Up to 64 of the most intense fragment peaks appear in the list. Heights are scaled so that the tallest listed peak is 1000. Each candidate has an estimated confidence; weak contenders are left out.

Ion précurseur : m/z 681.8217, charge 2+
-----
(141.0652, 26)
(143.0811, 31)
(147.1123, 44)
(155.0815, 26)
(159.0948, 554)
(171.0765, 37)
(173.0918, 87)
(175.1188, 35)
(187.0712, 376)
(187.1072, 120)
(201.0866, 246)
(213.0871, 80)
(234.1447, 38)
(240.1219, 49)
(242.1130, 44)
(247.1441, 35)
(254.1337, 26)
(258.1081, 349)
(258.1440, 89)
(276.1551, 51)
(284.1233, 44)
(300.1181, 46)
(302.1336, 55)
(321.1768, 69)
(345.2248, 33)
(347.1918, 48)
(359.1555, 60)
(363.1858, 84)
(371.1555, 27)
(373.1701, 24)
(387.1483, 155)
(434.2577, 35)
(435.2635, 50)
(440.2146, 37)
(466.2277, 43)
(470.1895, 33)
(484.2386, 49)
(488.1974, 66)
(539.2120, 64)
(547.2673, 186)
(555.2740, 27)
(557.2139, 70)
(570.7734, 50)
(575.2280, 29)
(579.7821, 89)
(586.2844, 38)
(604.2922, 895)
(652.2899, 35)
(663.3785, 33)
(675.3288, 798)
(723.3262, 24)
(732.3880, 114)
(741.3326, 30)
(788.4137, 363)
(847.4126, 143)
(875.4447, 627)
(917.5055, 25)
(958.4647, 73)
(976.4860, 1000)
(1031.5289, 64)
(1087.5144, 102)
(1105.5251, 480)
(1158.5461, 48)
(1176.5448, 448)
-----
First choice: DAAETSLAGPSSEK
Probability: 99%
Error: -1.6 ppm
Explained intensity: 72%
Cleavages seen: 11 of 13
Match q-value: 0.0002
Measured neutral mass: 1361.629 Da
Residues the ladder does not order: D1-A2, P10-S11
Peaks accounted for: 143.0811 = internal-AA | 147.1123 = y1 | 155.0815 = internal-GP | 173.0918 = internal-AE-CO | 187.0712 = b2 | 201.0866 = internal-AE | 242.1130 = internal-GPS | 258.1081 = b3 | 258.1440 = y2-H2O | 276.1551 = y2 | 284.1233 = internal-AET-H2O | 302.1336 = internal-AET | 359.1555 = a4 | 363.1858 = y3 | 373.1701 = internal-AAET | 387.1483 = b4 | 470.1895 = b5-H2O | 488.1974 = b5 | 547.2673 = y5 | 557.2139 = b6-H2O | 575.2280 = b6 | 579.7821 = y12-H2O^2 | 586.2844 = y6-H2O | 604.2922 = y6 | 675.3288 = y7 | 741.3326 = b8-H2O | 788.4137 = y8 | 875.4447 = y9 | 976.4860 = y10 | 1087.5144 = y11-H2O | 1105.5251 = y11

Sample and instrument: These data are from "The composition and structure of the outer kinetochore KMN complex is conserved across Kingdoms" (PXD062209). Sample species: Arabidopsis thaliana. Experimental condition: material: cell suspension culture; extract: GSrhino affinity purification, on-bead digest. Proteins were cut into peptides with trypsin. Instrument used: Q Exactive.